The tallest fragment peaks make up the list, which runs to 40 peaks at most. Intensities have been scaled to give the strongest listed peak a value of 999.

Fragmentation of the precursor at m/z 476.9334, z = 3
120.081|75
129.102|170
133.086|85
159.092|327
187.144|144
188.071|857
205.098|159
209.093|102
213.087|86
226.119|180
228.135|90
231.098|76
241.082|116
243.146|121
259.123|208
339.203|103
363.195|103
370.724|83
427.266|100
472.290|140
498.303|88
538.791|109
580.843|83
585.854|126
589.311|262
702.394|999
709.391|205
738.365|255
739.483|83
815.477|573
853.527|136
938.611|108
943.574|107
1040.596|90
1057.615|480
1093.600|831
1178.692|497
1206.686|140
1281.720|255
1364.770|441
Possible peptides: {"EEINKIIRDLW": 0.99}
Precursor error: +0.8 ppm; Bond coverage: 7 of 10; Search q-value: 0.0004; Measured neutral mass: 1427.778 Da
Annotated peaks: imm. W at 159.09; y1 at 205.10; IN internal at 228.14; a2 at 231.10; b2-H2O at 241.08; NK internal at 243.15; y7 2+ at 472.29; IIRD internal at 498.30; y9 2+ at 585.85; y4 at 589.31; y5 at 702.39; b6-H2O at 709.39; y6 at 815.48; y7 at 943.57; y8-NH3 at 1040.60; y8 at 1057.62; b9-H2O at 1093.60; b10-H2O at 1206.69

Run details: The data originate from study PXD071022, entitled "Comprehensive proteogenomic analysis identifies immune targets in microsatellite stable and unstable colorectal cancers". This sample is of Homo sapiens origin. Experimental condition: material: primary tumor tissue (colon); clinical group: colorectal signet ring cell carcinoma; extract: HLA class I peptides (W6/32 immunoprecipitation). Keep in mind that nobody digested this sample with a protease before measuring it. Measured on Orbitrap Ascend.